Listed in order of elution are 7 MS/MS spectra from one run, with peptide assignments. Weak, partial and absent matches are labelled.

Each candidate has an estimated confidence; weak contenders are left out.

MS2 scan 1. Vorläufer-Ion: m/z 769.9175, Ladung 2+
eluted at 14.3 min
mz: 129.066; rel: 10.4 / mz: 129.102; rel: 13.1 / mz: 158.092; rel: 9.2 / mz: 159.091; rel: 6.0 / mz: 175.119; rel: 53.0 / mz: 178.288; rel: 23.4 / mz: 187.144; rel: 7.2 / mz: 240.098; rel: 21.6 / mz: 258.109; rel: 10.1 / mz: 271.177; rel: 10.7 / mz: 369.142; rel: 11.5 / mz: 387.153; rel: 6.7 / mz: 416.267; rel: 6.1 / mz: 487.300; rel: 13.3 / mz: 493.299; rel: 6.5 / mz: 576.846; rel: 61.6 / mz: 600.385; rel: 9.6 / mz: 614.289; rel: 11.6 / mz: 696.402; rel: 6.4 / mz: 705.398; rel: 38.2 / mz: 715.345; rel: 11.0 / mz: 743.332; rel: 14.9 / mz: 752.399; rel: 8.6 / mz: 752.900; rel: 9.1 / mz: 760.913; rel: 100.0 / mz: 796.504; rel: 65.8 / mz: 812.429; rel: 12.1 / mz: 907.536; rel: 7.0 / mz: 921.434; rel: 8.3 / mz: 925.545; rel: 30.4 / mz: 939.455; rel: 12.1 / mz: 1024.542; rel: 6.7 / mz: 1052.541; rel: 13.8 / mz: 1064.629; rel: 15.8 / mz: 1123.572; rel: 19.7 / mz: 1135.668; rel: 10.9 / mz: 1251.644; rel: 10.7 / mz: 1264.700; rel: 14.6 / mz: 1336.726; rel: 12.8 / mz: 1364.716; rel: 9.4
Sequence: EQEAREPVLAQLR
Est. probability: 0.99
Labelled peaks:
mz: 129.066; rel: 10.4; ion: unassigned / mz: 129.102; rel: 13.1; ion: unassigned / mz: 158.092; rel: 9.2; ion: y1-NH3+ / mz: 159.091; rel: 6.0; ion: unassigned / mz: 175.119; rel: 53.0; ion: y1+ / mz: 178.288; rel: 23.4; ion: unassigned / mz: 187.144; rel: 7.2; ion: unassigned / mz: 240.098; rel: 21.6; ion: b2-H2O+ / mz: 258.109; rel: 10.1; ion: b2+ / mz: 271.177; rel: 10.7; ion: y2-NH3+ / mz: 369.142; rel: 11.5; ion: b3-H2O+ / mz: 387.153; rel: 6.7; ion: b3+ / mz: 416.267; rel: 6.1; ion: y3+ / mz: 487.300; rel: 13.3; ion: y4+ / mz: 493.299; rel: 6.5; ion: unassigned / mz: 576.846; rel: 61.6; ion: y10++ / mz: 600.385; rel: 9.6; ion: y5+ / mz: 614.289; rel: 11.6; ion: b5+ / mz: 696.402; rel: 6.4; ion: unassigned / mz: 705.398; rel: 38.2; ion: y12++ / mz: 715.345; rel: 11.0; ion: unassigned / mz: 743.332; rel: 14.9; ion: b6+ / mz: 752.399; rel: 8.6; ion: unassigned / mz: 752.900; rel: 9.1; ion: unassigned / mz: 760.913; rel: 100.0; ion: prec-H2O++ / mz: 796.504; rel: 65.8; ion: y7+ / mz: 812.429; rel: 12.1; ion: unassigned / mz: 907.536; rel: 7.0; ion: y8-H2O+ / mz: 921.434; rel: 8.3; ion: b8-H2O+ / mz: 925.545; rel: 30.4; ion: y8+ / mz: 939.455; rel: 12.1; ion: b8+ / mz: 1024.542; rel: 6.7; ion: a9+ / mz: 1052.541; rel: 13.8; ion: b9+ / mz: 1064.629; rel: 15.8; ion: y9-NH3+ / mz: 1123.572; rel: 19.7; ion: b10+ / mz: 1135.668; rel: 10.9; ion: y10-NH3+ / mz: 1251.644; rel: 10.7; ion: b11+ / mz: 1264.700; rel: 14.6; ion: y11-NH3+ / mz: 1336.726; rel: 12.8; ion: a12+ / mz: 1364.716; rel: 9.4; ion: b12+

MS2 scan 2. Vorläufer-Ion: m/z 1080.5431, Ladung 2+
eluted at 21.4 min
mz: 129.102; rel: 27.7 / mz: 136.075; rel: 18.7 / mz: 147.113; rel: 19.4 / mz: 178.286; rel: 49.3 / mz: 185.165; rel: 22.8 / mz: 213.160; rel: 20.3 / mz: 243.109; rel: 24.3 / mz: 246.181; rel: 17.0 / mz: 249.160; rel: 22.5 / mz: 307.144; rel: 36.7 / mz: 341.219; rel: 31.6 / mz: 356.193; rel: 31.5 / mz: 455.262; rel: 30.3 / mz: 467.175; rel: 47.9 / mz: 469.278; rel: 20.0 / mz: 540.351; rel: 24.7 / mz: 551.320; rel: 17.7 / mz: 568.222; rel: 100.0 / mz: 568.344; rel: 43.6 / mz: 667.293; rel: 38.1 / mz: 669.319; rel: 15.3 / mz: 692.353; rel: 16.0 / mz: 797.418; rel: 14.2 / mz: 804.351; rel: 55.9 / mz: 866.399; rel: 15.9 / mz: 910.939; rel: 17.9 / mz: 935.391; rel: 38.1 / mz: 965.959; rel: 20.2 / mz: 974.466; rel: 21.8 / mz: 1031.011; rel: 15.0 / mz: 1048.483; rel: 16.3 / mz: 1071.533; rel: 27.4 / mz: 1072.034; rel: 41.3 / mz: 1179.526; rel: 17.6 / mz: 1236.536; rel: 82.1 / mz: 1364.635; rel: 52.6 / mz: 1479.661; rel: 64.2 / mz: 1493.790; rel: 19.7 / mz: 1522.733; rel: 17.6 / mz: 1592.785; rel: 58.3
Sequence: VLQNLLDKGMIMHVTC(+57.02)C(+57.02)K
Est. probability: 0.99
Labelled peaks:
mz: 129.102; rel: 27.7; ion: y1-H2O+ / mz: 136.075; rel: 18.7; ion: unassigned / mz: 147.113; rel: 19.4; ion: y1+ / mz: 178.286; rel: 49.3; ion: unassigned / mz: 185.165; rel: 22.8; ion: a2+ / mz: 213.160; rel: 20.3; ion: b2+ / mz: 243.109; rel: 24.3; ion: internal QN / mz: 246.181; rel: 17.0; ion: unassigned / mz: 249.160; rel: 22.5; ion: unassigned / mz: 307.144; rel: 36.7; ion: y2+ / mz: 341.219; rel: 31.6; ion: b3+ / mz: 356.193; rel: 31.5; ion: internal LQN / mz: 455.262; rel: 30.3; ion: b4+ / mz: 467.175; rel: 47.9; ion: y3+ / mz: 469.278; rel: 20.0; ion: internal LQNL / mz: 540.351; rel: 24.7; ion: a5+ / mz: 551.320; rel: 17.7; ion: b5-NH3+ / mz: 568.222; rel: 100.0; ion: y4+ / mz: 568.344; rel: 43.6; ion: b5+ / mz: 667.293; rel: 38.1; ion: y5+ / mz: 669.319; rel: 15.3; ion: unassigned / mz: 692.353; rel: 16.0; ion: unassigned / mz: 797.418; rel: 14.2; ion: unassigned / mz: 804.351; rel: 55.9; ion: y6+ / mz: 866.399; rel: 15.9; ion: unassigned / mz: 910.939; rel: 17.9; ion: unassigned / mz: 935.391; rel: 38.1; ion: y7+ / mz: 965.959; rel: 20.2; ion: y16-NH3++ / mz: 974.466; rel: 21.8; ion: y16++ / mz: 1031.011; rel: 15.0; ion: y17++ / mz: 1048.483; rel: 16.3; ion: y8+ / mz: 1071.533; rel: 27.4; ion: prec-H2O++ / mz: 1072.034; rel: 41.3; ion: prec-NH3++ / mz: 1179.526; rel: 17.6; ion: y9+ / mz: 1236.536; rel: 82.1; ion: y10+ / mz: 1364.635; rel: 52.6; ion: y11+ / mz: 1479.661; rel: 64.2; ion: y12+ / mz: 1493.790; rel: 19.7; ion: b13+ / mz: 1522.733; rel: 17.6; ion: unassigned / mz: 1592.785; rel: 58.3; ion: unassigned

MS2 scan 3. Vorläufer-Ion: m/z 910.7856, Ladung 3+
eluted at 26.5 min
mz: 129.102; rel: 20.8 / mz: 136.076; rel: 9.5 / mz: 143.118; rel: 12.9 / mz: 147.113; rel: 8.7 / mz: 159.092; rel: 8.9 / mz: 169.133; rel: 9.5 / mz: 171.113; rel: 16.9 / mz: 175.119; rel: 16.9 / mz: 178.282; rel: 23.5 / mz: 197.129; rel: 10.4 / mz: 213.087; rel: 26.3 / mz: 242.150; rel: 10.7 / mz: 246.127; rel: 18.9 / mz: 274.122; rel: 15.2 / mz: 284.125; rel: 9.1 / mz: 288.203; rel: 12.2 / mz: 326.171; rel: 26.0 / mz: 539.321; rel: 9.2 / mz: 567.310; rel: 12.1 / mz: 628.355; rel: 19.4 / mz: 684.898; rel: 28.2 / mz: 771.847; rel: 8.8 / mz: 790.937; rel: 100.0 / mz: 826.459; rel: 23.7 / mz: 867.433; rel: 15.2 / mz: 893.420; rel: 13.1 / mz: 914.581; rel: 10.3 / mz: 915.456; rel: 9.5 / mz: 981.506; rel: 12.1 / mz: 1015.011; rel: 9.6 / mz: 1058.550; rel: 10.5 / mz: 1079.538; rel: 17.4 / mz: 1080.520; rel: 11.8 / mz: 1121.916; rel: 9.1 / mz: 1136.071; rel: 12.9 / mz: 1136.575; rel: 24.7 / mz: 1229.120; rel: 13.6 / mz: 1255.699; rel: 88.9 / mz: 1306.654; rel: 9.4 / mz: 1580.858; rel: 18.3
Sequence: C(+57.02)LWLEC(+57.02)NGIQRIENLQAQSELR
Est. probability: 0.90
Labelled peaks:
mz: 129.102; rel: 20.8; ion: unassigned / mz: 136.076; rel: 9.5; ion: unassigned / mz: 143.118; rel: 12.9; ion: unassigned / mz: 147.113; rel: 8.7; ion: unassigned / mz: 159.092; rel: 8.9; ion: imm(W) / mz: 169.133; rel: 9.5; ion: unassigned / mz: 171.113; rel: 16.9; ion: unassigned / mz: 175.119; rel: 16.9; ion: y1+ / mz: 178.282; rel: 23.5; ion: unassigned / mz: 197.129; rel: 10.4; ion: unassigned / mz: 213.087; rel: 26.3; ion: unassigned / mz: 242.150; rel: 10.7; ion: unassigned / mz: 246.127; rel: 18.9; ion: a2+ / mz: 274.122; rel: 15.2; ion: b2+ / mz: 284.125; rel: 9.1; ion: unassigned / mz: 288.203; rel: 12.2; ion: y2+ / mz: 326.171; rel: 26.0; ion: unassigned / mz: 539.321; rel: 9.2; ion: unassigned / mz: 567.310; rel: 12.1; ion: unassigned / mz: 628.355; rel: 19.4; ion: unassigned / mz: 684.898; rel: 28.2; ion: unassigned / mz: 771.847; rel: 8.8; ion: unassigned / mz: 790.937; rel: 100.0; ion: unassigned / mz: 826.459; rel: 23.7; ion: unassigned / mz: 867.433; rel: 15.2; ion: unassigned / mz: 893.420; rel: 13.1; ion: unassigned / mz: 914.581; rel: 10.3; ion: unassigned / mz: 915.456; rel: 9.5; ion: unassigned / mz: 981.506; rel: 12.1; ion: unassigned / mz: 1015.011; rel: 9.6; ion: y17++ / mz: 1058.550; rel: 10.5; ion: y9+ / mz: 1079.538; rel: 17.4; ion: y18++ / mz: 1080.520; rel: 11.8; ion: unassigned / mz: 1121.916; rel: 9.1; ion: unassigned / mz: 1136.071; rel: 12.9; ion: y19++ / mz: 1136.575; rel: 24.7; ion: y19++ M+1 / mz: 1229.120; rel: 13.6; ion: y20++ / mz: 1255.699; rel: 88.9; ion: unassigned / mz: 1306.654; rel: 9.4; ion: unassigned / mz: 1580.858; rel: 18.3; ion: unassigned

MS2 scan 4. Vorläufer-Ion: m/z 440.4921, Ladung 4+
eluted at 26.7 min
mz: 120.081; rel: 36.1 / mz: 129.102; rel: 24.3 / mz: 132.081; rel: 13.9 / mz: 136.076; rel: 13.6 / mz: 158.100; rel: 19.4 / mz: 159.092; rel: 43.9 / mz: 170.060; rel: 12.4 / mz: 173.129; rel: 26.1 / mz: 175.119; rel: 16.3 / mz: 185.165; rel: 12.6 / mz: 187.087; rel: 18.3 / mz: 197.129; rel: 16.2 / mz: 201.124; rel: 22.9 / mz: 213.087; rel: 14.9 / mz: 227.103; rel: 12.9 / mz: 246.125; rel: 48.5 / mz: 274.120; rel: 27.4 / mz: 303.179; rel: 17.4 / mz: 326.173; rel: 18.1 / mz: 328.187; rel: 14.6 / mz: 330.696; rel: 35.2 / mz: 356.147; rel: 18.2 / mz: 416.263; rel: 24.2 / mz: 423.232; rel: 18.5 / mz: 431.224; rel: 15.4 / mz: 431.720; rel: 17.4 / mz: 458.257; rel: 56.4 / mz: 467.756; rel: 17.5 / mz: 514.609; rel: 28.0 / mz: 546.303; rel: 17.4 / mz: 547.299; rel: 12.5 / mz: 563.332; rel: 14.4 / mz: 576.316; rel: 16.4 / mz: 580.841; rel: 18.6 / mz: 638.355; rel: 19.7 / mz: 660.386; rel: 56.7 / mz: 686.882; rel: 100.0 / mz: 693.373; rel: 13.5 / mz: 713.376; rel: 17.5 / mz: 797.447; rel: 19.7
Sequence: LSWPDLLHHPFIAGR
Est. probability: 0.99
Labelled peaks:
mz: 120.081; rel: 36.1; ion: imm(F) / mz: 129.102; rel: 24.3; ion: unassigned / mz: 132.081; rel: 13.9; ion: unassigned / mz: 136.076; rel: 13.6; ion: unassigned / mz: 158.100; rel: 19.4; ion: unassigned / mz: 159.092; rel: 43.9; ion: imm(W) / mz: 170.060; rel: 12.4; ion: unassigned / mz: 173.129; rel: 26.1; ion: a2+ / mz: 175.119; rel: 16.3; ion: y1+ / mz: 185.165; rel: 12.6; ion: unassigned / mz: 187.087; rel: 18.3; ion: unassigned / mz: 197.129; rel: 16.2; ion: unassigned / mz: 201.124; rel: 22.9; ion: b2+ / mz: 213.087; rel: 14.9; ion: internal PD / mz: 227.103; rel: 12.9; ion: unassigned / mz: 246.125; rel: 48.5; ion: internal SW-CO / mz: 274.120; rel: 27.4; ion: internal SW / mz: 303.179; rel: 17.4; ion: y3+ / mz: 326.173; rel: 18.1; ion: internal PDL / mz: 328.187; rel: 14.6; ion: unassigned / mz: 330.696; rel: 35.2; ion: y6++ / mz: 356.147; rel: 18.2; ion: unassigned / mz: 416.263; rel: 24.2; ion: y4+ / mz: 423.232; rel: 18.5; ion: unassigned / mz: 431.224; rel: 15.4; ion: unassigned / mz: 431.720; rel: 17.4; ion: unassigned / mz: 458.257; rel: 56.4; ion: y12+++ / mz: 467.756; rel: 17.5; ion: y8++ / mz: 514.609; rel: 28.0; ion: unassigned / mz: 546.303; rel: 17.4; ion: y5-NH3+ / mz: 547.299; rel: 12.5; ion: unassigned / mz: 563.332; rel: 14.4; ion: y5+ / mz: 576.316; rel: 16.4; ion: internal PDLLH / mz: 580.841; rel: 18.6; ion: y10++ / mz: 638.355; rel: 19.7; ion: y11++ / mz: 660.386; rel: 56.7; ion: y6+ / mz: 686.882; rel: 100.0; ion: y12++ / mz: 693.373; rel: 13.5; ion: unassigned / mz: 713.376; rel: 17.5; ion: internal PDLLHH / mz: 797.447; rel: 19.7; ion: y7+

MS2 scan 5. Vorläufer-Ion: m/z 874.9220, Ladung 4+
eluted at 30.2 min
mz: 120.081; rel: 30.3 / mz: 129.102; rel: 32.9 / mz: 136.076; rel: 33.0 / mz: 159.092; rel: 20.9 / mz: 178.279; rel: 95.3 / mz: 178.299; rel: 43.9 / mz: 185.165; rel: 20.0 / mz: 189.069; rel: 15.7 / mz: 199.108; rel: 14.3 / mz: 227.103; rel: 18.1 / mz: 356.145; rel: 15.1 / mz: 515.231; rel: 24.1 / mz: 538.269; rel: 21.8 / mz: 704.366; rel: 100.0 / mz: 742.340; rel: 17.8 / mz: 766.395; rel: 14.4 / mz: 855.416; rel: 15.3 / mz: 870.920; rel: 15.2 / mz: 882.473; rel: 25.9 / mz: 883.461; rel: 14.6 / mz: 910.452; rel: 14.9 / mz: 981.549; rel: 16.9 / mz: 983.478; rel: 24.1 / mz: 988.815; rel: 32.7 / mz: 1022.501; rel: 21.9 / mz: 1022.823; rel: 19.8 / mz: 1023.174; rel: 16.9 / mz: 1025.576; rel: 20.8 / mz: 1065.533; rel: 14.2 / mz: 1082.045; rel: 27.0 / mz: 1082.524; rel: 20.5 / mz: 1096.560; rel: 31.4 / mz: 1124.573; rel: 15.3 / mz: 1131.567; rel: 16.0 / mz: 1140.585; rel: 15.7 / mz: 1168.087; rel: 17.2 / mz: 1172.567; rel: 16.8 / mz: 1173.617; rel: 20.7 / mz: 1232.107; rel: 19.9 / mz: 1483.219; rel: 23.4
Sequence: MGTAATPEEFEAVTELKSHSWDYLVPMSELK
Est. probability: 0.60
Labelled peaks:
mz: 120.081; rel: 30.3; ion: imm(F) / mz: 129.102; rel: 32.9; ion: y1-H2O+ / mz: 136.076; rel: 33.0; ion: imm(Y) / mz: 159.092; rel: 20.9; ion: imm(W) / mz: 178.279; rel: 95.3; ion: unassigned / mz: 178.299; rel: 43.9; ion: unassigned / mz: 185.165; rel: 20.0; ion: unassigned / mz: 189.069; rel: 15.7; ion: b2+ / mz: 199.108; rel: 14.3; ion: unassigned / mz: 227.103; rel: 18.1; ion: unassigned / mz: 356.145; rel: 15.1; ion: internal PEE / mz: 515.231; rel: 24.1; ion: b6-H2O+ / mz: 538.269; rel: 21.8; ion: unassigned / mz: 704.366; rel: 100.0; ion: y6+ / mz: 742.340; rel: 17.8; ion: unassigned / mz: 766.395; rel: 14.4; ion: unassigned / mz: 855.416; rel: 15.3; ion: unassigned / mz: 870.920; rel: 15.2; ion: unassigned / mz: 882.473; rel: 25.9; ion: unassigned / mz: 883.461; rel: 14.6; ion: unassigned / mz: 910.452; rel: 14.9; ion: y15++ / mz: 981.549; rel: 16.9; ion: unassigned / mz: 983.478; rel: 24.1; ion: unassigned / mz: 988.815; rel: 32.7; ion: y25+++ / mz: 1022.501; rel: 21.9; ion: y26+++ / mz: 1022.823; rel: 19.8; ion: unassigned / mz: 1023.174; rel: 16.9; ion: unassigned / mz: 1025.576; rel: 20.8; ion: unassigned / mz: 1065.533; rel: 14.2; ion: unassigned / mz: 1082.045; rel: 27.0; ion: y18++ / mz: 1082.524; rel: 20.5; ion: unassigned / mz: 1096.560; rel: 31.4; ion: unassigned / mz: 1124.573; rel: 15.3; ion: unassigned / mz: 1131.567; rel: 16.0; ion: y19++ / mz: 1140.585; rel: 15.7; ion: unassigned / mz: 1168.087; rel: 17.2; ion: unassigned / mz: 1172.567; rel: 16.8; ion: unassigned / mz: 1173.617; rel: 20.7; ion: unassigned / mz: 1232.107; rel: 19.9; ion: unassigned / mz: 1483.219; rel: 23.4; ion: unassigned

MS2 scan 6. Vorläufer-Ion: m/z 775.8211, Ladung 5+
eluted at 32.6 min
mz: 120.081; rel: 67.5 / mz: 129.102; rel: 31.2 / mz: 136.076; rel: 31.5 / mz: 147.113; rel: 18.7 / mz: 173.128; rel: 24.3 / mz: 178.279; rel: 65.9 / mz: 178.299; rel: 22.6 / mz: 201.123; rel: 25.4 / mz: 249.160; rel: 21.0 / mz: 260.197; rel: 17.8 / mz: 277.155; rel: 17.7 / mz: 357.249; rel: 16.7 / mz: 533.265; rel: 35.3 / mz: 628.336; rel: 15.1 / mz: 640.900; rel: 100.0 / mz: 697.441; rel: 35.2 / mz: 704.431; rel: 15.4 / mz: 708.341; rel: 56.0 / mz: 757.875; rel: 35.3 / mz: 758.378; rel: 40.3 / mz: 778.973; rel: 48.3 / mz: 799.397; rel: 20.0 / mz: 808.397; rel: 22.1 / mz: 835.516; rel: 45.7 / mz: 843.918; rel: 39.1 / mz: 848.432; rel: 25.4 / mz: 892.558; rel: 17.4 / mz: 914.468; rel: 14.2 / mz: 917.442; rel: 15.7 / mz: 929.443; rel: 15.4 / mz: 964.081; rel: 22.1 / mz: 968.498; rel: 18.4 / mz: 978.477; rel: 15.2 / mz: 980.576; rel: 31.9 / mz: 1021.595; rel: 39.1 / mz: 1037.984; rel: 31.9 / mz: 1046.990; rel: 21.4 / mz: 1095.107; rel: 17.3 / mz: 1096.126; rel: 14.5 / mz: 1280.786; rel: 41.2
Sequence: FGMLKDHQSVTGNVTAFDGSILYLPVKLQQVVELK
Est. probability: 0.90
Labelled peaks:
mz: 120.081; rel: 67.5; ion: imm(F) / mz: 129.102; rel: 31.2; ion: y1-H2O+ / mz: 136.076; rel: 31.5; ion: imm(Y) / mz: 147.113; rel: 18.7; ion: y1+ / mz: 173.128; rel: 24.3; ion: internal VT-CO / mz: 178.279; rel: 65.9; ion: unassigned / mz: 178.299; rel: 22.6; ion: unassigned / mz: 201.123; rel: 25.4; ion: internal VT / mz: 249.160; rel: 21.0; ion: internal LY-CO / mz: 260.197; rel: 17.8; ion: y2+ / mz: 277.155; rel: 17.7; ion: internal LY / mz: 357.249; rel: 16.7; ion: unassigned / mz: 533.265; rel: 35.3; ion: unassigned / mz: 628.336; rel: 15.1; ion: unassigned / mz: 640.900; rel: 100.0; ion: y11++ / mz: 697.441; rel: 35.2; ion: y12++ / mz: 704.431; rel: 15.4; ion: unassigned / mz: 708.341; rel: 56.0; ion: b13++ / mz: 757.875; rel: 35.3; ion: b14++ / mz: 758.378; rel: 40.3; ion: b14++ M+1 / mz: 778.973; rel: 48.3; ion: y13++ / mz: 799.397; rel: 20.0; ion: b15-H2O++ / mz: 808.397; rel: 22.1; ion: b15++ / mz: 835.516; rel: 45.7; ion: y14++ / mz: 843.918; rel: 39.1; ion: b16++ / mz: 848.432; rel: 25.4; ion: unassigned / mz: 892.558; rel: 17.4; ion: unassigned / mz: 914.468; rel: 14.2; ion: unassigned / mz: 917.442; rel: 15.7; ion: b17++ / mz: 929.443; rel: 15.4; ion: unassigned / mz: 964.081; rel: 22.1; ion: y17++ / mz: 968.498; rel: 18.4; ion: unassigned / mz: 978.477; rel: 15.2; ion: unassigned / mz: 980.576; rel: 31.9; ion: unassigned / mz: 1021.595; rel: 39.1; ion: y18++ / mz: 1037.984; rel: 31.9; ion: b20-H2O++ / mz: 1046.990; rel: 21.4; ion: b20++ / mz: 1095.107; rel: 17.3; ion: unassigned / mz: 1096.126; rel: 14.5; ion: unassigned / mz: 1280.786; rel: 41.2; ion: y11+

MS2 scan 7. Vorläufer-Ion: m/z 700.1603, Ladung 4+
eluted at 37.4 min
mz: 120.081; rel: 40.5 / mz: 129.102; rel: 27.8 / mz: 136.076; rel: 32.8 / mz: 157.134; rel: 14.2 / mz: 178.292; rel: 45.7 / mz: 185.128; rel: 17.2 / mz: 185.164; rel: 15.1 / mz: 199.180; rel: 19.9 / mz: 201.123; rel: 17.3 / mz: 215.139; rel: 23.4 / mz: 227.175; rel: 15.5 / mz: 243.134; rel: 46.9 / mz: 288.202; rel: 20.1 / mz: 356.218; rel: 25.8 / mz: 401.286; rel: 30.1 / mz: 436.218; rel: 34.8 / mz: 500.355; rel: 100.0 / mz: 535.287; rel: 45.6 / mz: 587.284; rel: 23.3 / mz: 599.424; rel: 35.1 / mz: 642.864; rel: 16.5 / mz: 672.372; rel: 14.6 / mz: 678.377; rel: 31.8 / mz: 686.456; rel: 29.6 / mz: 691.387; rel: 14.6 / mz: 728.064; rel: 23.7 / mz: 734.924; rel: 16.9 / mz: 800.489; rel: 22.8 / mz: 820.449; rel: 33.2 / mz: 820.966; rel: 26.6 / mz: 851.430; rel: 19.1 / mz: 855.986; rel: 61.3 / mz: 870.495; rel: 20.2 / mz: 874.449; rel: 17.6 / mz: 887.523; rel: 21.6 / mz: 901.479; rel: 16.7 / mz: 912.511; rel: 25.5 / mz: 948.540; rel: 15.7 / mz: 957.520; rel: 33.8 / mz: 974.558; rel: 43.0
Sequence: ELLPVKKFEAEILEAISSNSVVIIR
Est. probability: 0.99
Labelled peaks:
mz: 120.081; rel: 40.5; ion: imm(F) / mz: 129.102; rel: 27.8; ion: unassigned / mz: 136.076; rel: 32.8; ion: unassigned / mz: 157.134; rel: 14.2; ion: internal AI-CO / mz: 178.292; rel: 45.7; ion: unassigned / mz: 185.128; rel: 17.2; ion: internal AI / mz: 185.164; rel: 15.1; ion: unassigned / mz: 199.180; rel: 19.9; ion: internal LL-CO / mz: 201.123; rel: 17.3; ion: internal IS / mz: 215.139; rel: 23.4; ion: a2+ / mz: 227.175; rel: 15.5; ion: internal LL / mz: 243.134; rel: 46.9; ion: b2+ / mz: 288.202; rel: 20.1; ion: y2+ / mz: 356.218; rel: 25.8; ion: b3+ / mz: 401.286; rel: 30.1; ion: y3+ / mz: 436.218; rel: 34.8; ion: unassigned / mz: 500.355; rel: 100.0; ion: y4+ / mz: 535.287; rel: 45.6; ion: unassigned / mz: 587.284; rel: 23.3; ion: unassigned / mz: 599.424; rel: 35.1; ion: y5+ / mz: 642.864; rel: 16.5; ion: b11++ / mz: 672.372; rel: 14.6; ion: unassigned / mz: 678.377; rel: 31.8; ion: unassigned / mz: 686.456; rel: 29.6; ion: y6+ / mz: 691.387; rel: 14.6; ion: unassigned / mz: 728.064; rel: 23.7; ion: unassigned / mz: 734.924; rel: 16.9; ion: unassigned / mz: 800.489; rel: 22.8; ion: y7+ / mz: 820.449; rel: 33.2; ion: unassigned / mz: 820.966; rel: 26.6; ion: unassigned / mz: 851.430; rel: 19.1; ion: unassigned / mz: 855.986; rel: 61.3; ion: b15++ / mz: 870.495; rel: 20.2; ion: y8-NH3+ / mz: 874.449; rel: 17.6; ion: unassigned / mz: 887.523; rel: 21.6; ion: y8+ / mz: 901.479; rel: 16.7; ion: unassigned / mz: 912.511; rel: 25.5; ion: unassigned / mz: 948.540; rel: 15.7; ion: unassigned / mz: 957.520; rel: 33.8; ion: unassigned / mz: 974.558; rel: 43.0; ion: y9+

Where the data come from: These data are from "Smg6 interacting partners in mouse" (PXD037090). This one is from Mus musculus. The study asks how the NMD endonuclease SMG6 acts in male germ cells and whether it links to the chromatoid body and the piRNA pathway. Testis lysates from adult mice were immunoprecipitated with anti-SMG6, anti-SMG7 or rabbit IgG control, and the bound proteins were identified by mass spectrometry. Recorded for this sample: material: chromatoid body from testis; genotype: control (Smg6 floxed, Ngn3-Cre negative); extract: DDX4 immunoprecipitation (chromatoid body isolation). Proteins were digested with trypsin. Instrument used: LTQ Orbitrap Elite. Fragmentation used: HCD.